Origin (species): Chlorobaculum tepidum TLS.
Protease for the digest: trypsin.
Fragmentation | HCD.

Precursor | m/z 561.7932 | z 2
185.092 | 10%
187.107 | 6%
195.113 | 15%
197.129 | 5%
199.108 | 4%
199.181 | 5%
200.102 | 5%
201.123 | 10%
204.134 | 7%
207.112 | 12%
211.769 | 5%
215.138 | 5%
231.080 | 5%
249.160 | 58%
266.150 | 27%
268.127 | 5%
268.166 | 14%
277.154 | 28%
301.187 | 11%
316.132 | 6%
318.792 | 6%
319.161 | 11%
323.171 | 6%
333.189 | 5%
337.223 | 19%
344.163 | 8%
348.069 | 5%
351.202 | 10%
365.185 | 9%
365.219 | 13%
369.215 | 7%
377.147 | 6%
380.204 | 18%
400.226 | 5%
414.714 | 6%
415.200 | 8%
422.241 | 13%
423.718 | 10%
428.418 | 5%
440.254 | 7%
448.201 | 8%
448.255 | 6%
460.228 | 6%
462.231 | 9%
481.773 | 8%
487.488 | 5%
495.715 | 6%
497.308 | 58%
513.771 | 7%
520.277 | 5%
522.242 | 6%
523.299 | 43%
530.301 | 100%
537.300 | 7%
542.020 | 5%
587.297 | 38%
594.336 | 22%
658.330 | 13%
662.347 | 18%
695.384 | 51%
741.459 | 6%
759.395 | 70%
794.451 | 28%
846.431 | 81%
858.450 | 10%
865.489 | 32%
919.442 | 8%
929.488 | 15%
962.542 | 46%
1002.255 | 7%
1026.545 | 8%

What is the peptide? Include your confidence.
YLSPVTESAR, probability 0.99

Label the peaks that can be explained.
y3: 333.189
y4: 462.231
y6: 662.347
y7: 759.395
y7++: 380.204
y8: 846.431
y8++: 423.718
b2: 277.154
y8-H2O++: 414.714
a2: 249.160

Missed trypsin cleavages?
Zero missed sites.